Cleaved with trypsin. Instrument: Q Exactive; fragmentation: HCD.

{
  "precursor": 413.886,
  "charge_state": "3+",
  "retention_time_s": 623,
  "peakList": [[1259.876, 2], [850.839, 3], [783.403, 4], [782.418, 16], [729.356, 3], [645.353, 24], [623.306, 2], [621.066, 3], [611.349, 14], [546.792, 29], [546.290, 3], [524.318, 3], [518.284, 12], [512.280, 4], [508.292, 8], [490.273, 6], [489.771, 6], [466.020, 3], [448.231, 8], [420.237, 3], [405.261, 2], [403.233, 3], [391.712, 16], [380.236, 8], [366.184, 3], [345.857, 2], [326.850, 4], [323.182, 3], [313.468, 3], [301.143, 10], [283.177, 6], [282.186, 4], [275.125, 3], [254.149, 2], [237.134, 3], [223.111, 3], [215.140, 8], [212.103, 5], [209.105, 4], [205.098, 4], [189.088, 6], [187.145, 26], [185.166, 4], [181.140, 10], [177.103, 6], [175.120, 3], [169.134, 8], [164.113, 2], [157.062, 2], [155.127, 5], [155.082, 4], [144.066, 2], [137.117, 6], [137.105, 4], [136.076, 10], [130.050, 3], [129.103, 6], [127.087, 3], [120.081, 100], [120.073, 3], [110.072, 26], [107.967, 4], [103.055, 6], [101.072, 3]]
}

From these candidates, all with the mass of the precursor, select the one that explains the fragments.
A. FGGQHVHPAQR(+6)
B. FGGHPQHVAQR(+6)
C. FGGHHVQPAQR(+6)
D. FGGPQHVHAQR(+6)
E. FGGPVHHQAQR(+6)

E; FGGPVHHQAQR(+6).

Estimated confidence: high, 99%
Assigned peaks: 120.081 (F immonium), 546.792 (y10^2+), 110.072 (H immonium), 645.353 (y5), 782.418 (y6), 391.712 (y6^2+), 518.284 (y9^2+), 181.140 (y1), 380.236 (y3), 508.292 (y4), 490.273 (y8^2+ 13C), 489.771 (y8^2+), 177.103 (a2), 212.103 (internal GGP), 205.098 (b2), 155.082 (internal GP), 326.850 (y8^3+), 101.072 (Q immonium), 275.125 (internal HH), 237.134 (internal VH), 323.182 (y5^2+), 127.087 (internal GP-28), 164.113 (y1-17), 345.857 (y9^3+), 254.149 (internal GPV)